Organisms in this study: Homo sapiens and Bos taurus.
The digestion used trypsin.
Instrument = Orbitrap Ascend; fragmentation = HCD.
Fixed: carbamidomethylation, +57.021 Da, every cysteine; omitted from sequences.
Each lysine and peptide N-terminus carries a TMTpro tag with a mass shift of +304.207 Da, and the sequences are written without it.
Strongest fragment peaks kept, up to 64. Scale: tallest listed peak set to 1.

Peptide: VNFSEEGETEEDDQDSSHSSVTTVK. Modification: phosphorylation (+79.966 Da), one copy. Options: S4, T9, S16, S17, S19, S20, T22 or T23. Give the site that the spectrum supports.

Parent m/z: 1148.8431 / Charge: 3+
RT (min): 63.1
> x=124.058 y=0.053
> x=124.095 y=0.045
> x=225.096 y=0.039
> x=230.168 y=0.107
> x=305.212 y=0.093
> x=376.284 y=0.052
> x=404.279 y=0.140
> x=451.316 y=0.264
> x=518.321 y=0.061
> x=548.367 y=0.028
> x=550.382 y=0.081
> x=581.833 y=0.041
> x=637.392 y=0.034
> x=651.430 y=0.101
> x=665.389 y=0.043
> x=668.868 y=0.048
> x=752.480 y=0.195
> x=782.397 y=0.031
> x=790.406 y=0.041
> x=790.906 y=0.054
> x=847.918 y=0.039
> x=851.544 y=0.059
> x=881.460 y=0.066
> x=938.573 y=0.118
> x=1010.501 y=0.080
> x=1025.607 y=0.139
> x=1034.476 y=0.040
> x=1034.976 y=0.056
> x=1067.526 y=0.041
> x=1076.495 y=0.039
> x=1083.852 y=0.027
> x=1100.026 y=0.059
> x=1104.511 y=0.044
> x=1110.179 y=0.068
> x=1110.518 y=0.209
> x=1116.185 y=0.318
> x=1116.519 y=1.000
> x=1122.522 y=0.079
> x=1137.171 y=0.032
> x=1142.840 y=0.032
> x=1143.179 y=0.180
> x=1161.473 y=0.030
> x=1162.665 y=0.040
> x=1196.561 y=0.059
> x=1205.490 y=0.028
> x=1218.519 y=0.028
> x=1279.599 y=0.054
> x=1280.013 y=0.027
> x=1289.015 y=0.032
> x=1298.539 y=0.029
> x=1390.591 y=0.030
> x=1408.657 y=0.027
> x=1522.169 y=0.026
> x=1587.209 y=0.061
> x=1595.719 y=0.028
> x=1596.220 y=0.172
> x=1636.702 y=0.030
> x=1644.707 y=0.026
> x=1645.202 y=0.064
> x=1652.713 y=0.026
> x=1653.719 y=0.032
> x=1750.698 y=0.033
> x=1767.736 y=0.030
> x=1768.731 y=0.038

T9 fits b5 at 881.460, b6 at 1010.501 and b8 at 1196.561; the alternative, S4, fails to. The site that agrees with y10²⁺ at 668.868, y12²⁺ at 790.406 and y16²⁺ at 1034.476 is T9 and not S16. Evidence: y10²⁺ at 668.868, y12²⁺ at 790.406 and y16²⁺ at 1034.476. Fits T9. Does not fit S17. The modification sits at T9, so the peptide is VNFSEEGET[+79.9663]EEDDQDSSHSSVTTVK.

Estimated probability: 99%
Fragment ions:
225.096,int(SH)
305.212,cleaved tag
376.284,a1
404.279,b1
451.316,y1
518.321,b2
550.382,y2
581.833,y8²⁺
637.392,a3
651.430,y3
665.389,b3
668.868,y10²⁺
752.480,y4
790.406,y12²⁺
790.906,y12²⁺ isotope
847.918,y13²⁺
851.544,y5
881.460,b5
938.573,y6
1010.501,b6
1025.607,y7
1034.476,y16²⁺
1034.976,y16²⁺ isotope
1067.526,b7
1116.185,parent-H3PO4³⁺
1116.519,parent-H3PO4³⁺ isotope
1142.840,parent-H2O³⁺
1161.473,b18-H3PO4²⁺
1162.665,y8
1196.561,b8
1279.599,b9-H3PO4
1652.713,b12-H3PO4
1653.719,b12-H3PO4 isotope
1750.698,b12
1767.736,b13-H3PO4
1768.731,b13-H3PO4 isotope